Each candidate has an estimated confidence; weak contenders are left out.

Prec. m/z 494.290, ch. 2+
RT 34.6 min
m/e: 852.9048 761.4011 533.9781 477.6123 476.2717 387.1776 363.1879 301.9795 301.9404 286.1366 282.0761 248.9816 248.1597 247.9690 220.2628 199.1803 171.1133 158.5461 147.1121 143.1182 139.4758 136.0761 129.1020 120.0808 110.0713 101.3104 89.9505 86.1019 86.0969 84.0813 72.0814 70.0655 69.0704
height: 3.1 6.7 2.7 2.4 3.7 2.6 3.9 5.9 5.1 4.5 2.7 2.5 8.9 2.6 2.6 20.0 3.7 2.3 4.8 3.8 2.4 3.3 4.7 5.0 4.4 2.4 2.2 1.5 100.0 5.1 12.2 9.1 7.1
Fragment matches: 147.1121 y(1) +K, 248.1597 y(2) +T, 363.1879 y(3) +D, 476.2717 y(4) +I, 761.4011 y(7) +GID, 129.1020 y(1)-H2O, 199.1803 a(2), 143.1182 internal IG-CO, 171.1133 internal IG, 286.1366 internal GID, 84.0813 imm. K-NH3, 86.0969 imm. L/I
Leading candidate: IIGIDIDTK
Estimated confidence: almost certain, 99%
Mods: none
Formula: C44H78N10O15
Calculated monoisotopic mass: 986.5648 Da
Explained intensity: 67%
Neutral mass: 986.565 Da
Order not shown by the fragments: G3-D5

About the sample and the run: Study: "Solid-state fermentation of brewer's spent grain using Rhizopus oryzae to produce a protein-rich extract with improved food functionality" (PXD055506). The study covers Hordeum vulgare and Rhizopus arrhizus. Brewer's spent grain, a brewing side stream, was fermented in solid state with the edible fungus Rhizopus oryzae to make a protein-rich extract for food use. Proteomics characterised the protein composition of raw and fermented spent grain and of protein extracts made from fermented and non-fermented grain, including different fermentation times. Proteins extracted in iST PreOmics Lyse buffer with focused ultrasonication, digested with the iST PreOmics kit; LC-MS/MS on a Q Exactive HF. Sample conditions: treatment: solid-state fermentation with Rhizopus oryzae. Protease used: trypsin. Acquired on Q Exactive HF with HCD.